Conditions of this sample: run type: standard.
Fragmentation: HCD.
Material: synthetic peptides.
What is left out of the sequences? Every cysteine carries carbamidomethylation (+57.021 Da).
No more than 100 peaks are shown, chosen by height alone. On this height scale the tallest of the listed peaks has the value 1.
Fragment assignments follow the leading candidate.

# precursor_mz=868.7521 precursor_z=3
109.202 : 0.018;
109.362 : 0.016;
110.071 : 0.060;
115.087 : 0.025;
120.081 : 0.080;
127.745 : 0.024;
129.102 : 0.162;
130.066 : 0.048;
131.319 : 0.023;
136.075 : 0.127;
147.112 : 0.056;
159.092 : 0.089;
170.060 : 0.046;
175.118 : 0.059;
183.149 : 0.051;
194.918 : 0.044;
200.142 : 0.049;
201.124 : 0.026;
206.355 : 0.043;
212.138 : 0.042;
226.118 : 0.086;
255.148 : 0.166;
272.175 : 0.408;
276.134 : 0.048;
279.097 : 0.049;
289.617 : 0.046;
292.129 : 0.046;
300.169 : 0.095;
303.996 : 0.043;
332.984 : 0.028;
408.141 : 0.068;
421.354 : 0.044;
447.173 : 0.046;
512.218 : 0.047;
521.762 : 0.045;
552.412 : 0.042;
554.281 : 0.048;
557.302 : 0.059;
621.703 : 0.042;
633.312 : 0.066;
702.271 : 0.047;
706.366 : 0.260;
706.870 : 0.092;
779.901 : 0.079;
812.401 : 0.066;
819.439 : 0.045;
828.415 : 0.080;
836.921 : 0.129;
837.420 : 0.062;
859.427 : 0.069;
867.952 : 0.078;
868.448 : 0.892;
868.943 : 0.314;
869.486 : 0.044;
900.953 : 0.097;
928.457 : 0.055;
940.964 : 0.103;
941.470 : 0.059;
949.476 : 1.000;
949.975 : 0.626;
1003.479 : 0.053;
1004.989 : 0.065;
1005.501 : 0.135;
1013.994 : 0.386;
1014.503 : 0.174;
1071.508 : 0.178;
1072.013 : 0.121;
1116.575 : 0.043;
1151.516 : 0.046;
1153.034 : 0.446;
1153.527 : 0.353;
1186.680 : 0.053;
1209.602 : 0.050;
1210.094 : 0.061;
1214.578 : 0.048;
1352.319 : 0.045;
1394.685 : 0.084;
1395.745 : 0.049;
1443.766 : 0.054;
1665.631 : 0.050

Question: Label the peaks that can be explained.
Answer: 120.081 is immonium F; 136.075 is immonium Y; 159.092 is immonium W; 175.118 is y1; 226.118 is int. PQ; 255.148 is y2-NH3; 272.175 is y2; 279.097 is int. YD; 300.169 is b2; 408.141 is int. YDE; 557.302 is y10^2+; 706.366 is y13^2+; 706.870 is y13^2+ isotope; 779.901 is y14^2+; 828.415 is y15-NH3^2+; 836.921 is y15^2+; 837.420 is y15^2+ isotope; 900.953 is y16^2+; 940.964 is y17-NH3^2+; 941.470 is y17-NH3^2+ isotope; 949.476 is y17^2+; 949.975 is y17^2+ isotope; 1004.989 is y18-H2O^2+; 1005.501 is y18-NH3^2+; 1013.994 is y18^2+; 1014.503 is y18^2+ isotope; 1071.508 is y19^2+; 1072.013 is y19^2+ isotope; 1153.034 is y20^2+; 1153.527 is y20^2+ isotope; 1209.602 is y21^2+; 1210.094 is y21^2+ isotope; 1394.685 is y13-NH3

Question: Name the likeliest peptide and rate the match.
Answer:
1. WIYDEPQNFPNSGMQRAVQAPR (99%)